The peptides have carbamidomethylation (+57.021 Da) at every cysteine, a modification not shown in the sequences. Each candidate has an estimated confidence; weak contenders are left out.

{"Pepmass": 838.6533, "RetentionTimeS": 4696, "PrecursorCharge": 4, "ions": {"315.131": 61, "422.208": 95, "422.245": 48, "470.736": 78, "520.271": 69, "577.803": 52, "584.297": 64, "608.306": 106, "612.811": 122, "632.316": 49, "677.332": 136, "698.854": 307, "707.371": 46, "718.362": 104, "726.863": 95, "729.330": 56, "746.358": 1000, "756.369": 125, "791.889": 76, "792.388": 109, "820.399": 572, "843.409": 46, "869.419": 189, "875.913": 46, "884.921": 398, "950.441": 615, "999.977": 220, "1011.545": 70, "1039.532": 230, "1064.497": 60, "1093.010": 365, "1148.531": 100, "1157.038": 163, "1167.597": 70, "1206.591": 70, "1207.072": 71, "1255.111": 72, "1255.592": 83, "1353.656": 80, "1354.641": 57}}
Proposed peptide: RPQYSNPPVQGEVMEGADNQGAGEQGRPVRQ
Estimated probability: 0.99
Runners-up: none found
Molecular formula: C138H219N47O49S
Calculated mass: 3350.5810 Da
Precursor mass error: +0.9 ppm
Share of listed intensity explained: 93%
Species: Homo sapiens
Precursor neutral mass: 3350.584 Da
Fragment matches: 315.13: internal QGE, 422.21: b7 2+, 470.74: b8 2+, 520.27: b9 2+, 577.80: y11 2+, 584.30: b10 2+, 608.31: internal PPVQGE, 612.81: b11 2+, 632.32: b5, 677.33: b12 2+, 698.85: y13 2+, 718.36: a6, 726.86: b13 2+, 729.33: b6-NH3, 746.36: b6, 756.37: y14 2+, 791.89: y15 2+, 792.39: b14 2+, 820.40: y16 2+, 843.41: b7, 869.42: y25 3+, 875.91: y17-H2O 2+, 884.92: y17 2+, 950.44: y18 2+, 999.98: y19 2+, 1011.55: a9, 1039.53: b9, 1064.50: y20 2+, 1093.01: y21 2+, 1148.53: y22-NH3 2+, 1157.04: y22 2+, 1167.60: b10, 1353.66: b12

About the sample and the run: The sample was obtained from Homo sapiens. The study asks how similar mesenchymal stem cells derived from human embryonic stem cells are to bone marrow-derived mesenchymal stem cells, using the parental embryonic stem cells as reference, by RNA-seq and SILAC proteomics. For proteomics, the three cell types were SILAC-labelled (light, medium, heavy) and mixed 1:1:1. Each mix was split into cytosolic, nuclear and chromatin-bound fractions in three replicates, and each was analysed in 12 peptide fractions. The sample: material: cultured cells; method: SILAC triplex (light, medium, heavy), Q Exactive HCD DDA; mixed cell types: embryonic stem cells, embryonic stem cell-derived MSC, bone marrow-derived MSC; extract: chromatin-bound protein fraction; fraction: 3. MS2 fragmentation method: HCD.